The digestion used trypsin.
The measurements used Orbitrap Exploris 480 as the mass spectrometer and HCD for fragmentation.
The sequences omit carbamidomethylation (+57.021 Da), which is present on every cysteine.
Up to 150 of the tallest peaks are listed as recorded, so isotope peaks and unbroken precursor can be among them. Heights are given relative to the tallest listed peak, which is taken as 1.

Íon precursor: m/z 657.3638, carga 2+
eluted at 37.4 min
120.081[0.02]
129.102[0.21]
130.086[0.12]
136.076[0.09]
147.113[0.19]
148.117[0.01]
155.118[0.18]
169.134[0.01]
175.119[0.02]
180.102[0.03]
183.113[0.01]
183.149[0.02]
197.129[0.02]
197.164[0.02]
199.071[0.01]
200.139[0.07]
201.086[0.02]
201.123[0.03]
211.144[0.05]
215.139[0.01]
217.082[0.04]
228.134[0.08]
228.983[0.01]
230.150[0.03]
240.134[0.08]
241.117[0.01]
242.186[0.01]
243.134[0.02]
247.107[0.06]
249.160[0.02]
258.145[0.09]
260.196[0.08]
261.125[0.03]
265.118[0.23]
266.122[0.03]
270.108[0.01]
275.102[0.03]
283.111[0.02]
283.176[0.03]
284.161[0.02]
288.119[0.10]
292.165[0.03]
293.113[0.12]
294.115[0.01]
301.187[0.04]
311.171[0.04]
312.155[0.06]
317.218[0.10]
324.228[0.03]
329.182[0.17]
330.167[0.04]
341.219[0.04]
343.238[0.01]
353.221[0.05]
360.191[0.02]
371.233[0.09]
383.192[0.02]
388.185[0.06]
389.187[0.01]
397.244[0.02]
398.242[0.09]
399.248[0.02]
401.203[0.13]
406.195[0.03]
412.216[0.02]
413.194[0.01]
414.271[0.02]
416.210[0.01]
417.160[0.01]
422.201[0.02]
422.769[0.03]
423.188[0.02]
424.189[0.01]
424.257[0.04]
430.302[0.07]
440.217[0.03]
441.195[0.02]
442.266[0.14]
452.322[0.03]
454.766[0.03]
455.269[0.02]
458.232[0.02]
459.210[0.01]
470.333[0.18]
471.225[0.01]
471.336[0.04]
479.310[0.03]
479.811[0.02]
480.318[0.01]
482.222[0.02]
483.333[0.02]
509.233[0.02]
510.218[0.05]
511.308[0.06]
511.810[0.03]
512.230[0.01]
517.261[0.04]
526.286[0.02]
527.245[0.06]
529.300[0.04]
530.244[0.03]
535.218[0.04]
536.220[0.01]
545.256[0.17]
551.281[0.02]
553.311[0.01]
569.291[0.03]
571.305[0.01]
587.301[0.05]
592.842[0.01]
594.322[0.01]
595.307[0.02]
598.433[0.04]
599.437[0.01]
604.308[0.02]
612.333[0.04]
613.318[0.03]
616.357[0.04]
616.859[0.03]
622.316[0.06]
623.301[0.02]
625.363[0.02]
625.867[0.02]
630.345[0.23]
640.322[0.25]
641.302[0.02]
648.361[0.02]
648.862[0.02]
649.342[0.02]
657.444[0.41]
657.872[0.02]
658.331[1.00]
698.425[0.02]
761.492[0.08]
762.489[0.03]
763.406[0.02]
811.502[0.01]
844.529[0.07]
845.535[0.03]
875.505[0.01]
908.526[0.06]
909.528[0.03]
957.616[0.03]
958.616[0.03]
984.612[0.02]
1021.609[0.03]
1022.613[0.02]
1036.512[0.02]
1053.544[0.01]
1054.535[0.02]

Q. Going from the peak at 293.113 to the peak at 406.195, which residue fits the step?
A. Between the peaks lies a gap of 113.082, matching leucine or isoleucine (L/I), for which the residue mass is 113.084.

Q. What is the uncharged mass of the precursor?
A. That works out to 1312.713 Da: (m/z − 1.00728) × 2.

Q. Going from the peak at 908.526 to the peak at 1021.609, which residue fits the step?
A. The separation is 113.083, consistent with leucine or isoleucine (L/I) at residue mass 113.084.

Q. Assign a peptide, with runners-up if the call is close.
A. EYLM[+15.9949]YKPLIK - near certain, 99%

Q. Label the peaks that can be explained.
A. 147.113: y1 | 260.196: y2 | 470.333: y4 | 598.433: y5 | 761.492: y6 | 908.526: y7 | 454.766: y7^2+ | 1021.609: y8 | 511.308: y8^2+ | 592.842: y9^2+ | 293.113: b2 | 406.195: b3 | 471.225: b7^2+ | 1054.535: b8 | 129.102: y1-H2O | 130.086: y1-NH3 | 242.186: y2-H2O | 452.322: y4-H2O | 844.529: y7-CH4SO | 422.769: y7-CH4SO^2+ | 957.616: y8-CH4SO | 479.310: y8-CH4SO^2+ | 275.102: b2-H2O | 388.185: b3-H2O | 535.218: b4-H2O | 1036.512: b8-H2O | 265.118: a2 | 625.363: precursor-CH4SO^2+ | 648.361: precursor-H2O^2+ | 324.228: int PLI | 424.189: int YLM[+15.9949] | 136.076: immonium Y | 148.117: y1 M+1 | 266.122: a2 M+1 | 294.115: b2 M+1 | 389.187: b3-H2O M+1 | 455.269: y7^2+ M+1 | 471.336: y4 M+1 | 479.811: y8-CH4SO^2+ M+1 | 511.810: y8^2+ M+1 | 536.220: b4-H2O M+1 | 599.437: y5 M+1 | 625.867: precursor-CH4SO^2+ M+1 | 648.862: precursor-H2O^2+ M+1 | 762.489: y6 M+1 | 845.535: y7-CH4SO M+1 | 909.528: y7 M+1 | 958.616: y8-CH4SO M+1 | 1022.613: y8 M+1

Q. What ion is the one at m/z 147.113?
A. That peak, m/z 147.113, is y1: the last residue (K), charge 1+.

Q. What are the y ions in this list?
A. y1, y2, y4, y5, y6, y7, y8 and y9.

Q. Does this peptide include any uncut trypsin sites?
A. It has none.